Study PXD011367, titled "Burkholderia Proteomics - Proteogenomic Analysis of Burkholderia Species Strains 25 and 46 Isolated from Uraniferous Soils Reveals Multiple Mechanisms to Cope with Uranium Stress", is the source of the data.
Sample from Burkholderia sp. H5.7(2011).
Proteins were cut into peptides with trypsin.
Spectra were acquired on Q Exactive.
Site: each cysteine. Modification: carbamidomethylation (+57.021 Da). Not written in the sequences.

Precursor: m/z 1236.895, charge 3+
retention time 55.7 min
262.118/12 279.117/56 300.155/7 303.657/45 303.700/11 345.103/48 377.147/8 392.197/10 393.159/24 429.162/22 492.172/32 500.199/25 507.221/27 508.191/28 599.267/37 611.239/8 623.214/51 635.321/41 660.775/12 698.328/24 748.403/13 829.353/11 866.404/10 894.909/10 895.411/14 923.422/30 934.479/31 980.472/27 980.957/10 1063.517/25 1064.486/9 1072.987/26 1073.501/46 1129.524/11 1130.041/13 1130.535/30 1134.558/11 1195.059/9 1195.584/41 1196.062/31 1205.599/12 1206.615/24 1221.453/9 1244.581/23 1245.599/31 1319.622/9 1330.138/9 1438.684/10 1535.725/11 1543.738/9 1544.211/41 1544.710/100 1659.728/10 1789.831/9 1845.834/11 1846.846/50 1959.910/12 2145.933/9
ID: MFNDDPDTDAVVMIGEIGGPDEANAAEWIKDNMK (99%)
Modifications: none
Chemical formula: C158H242N40O57S3
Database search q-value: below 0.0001
Protein: Succinate--CoA ligase [ADP-forming] subunit alpha (sucD, A0A1R1JDN7)
Protein positions: 199-232
Order not fixed by the main ion series: M1-F2, P6-V11, G15-I17, P20-A23, N32-K34
Interpreted peaks: b2 at 279.12, int. IGE at 300.16, int. NDD at 345.10, int. FND at 377.15, y3 at 392.20, b3 at 393.16, int. DPDT at 429.16, int. FNDD at 492.17, int. PDTDA at 500.20, y4 at 507.22, b4 at 508.19, int. PDTDAV at 599.27, b5 at 623.21, y5 at 635.32, y6 at 748.40, y15^2 at 866.40, y16^2 at 894.91, y16^2+i at 895.41, y17^2 at 923.42, y7 at 934.48, y8 at 1063.52, y20-NH3^2 at 1064.49, y20^2 at 1072.99, y21^2 at 1129.52, y9 at 1134.56, y22^2 at 1195.06, y10 at 1205.60, b11 at 1221.45, y23^2 at 1244.58, y11 at 1319.62, y29^2 at 1543.74, y17 at 1845.83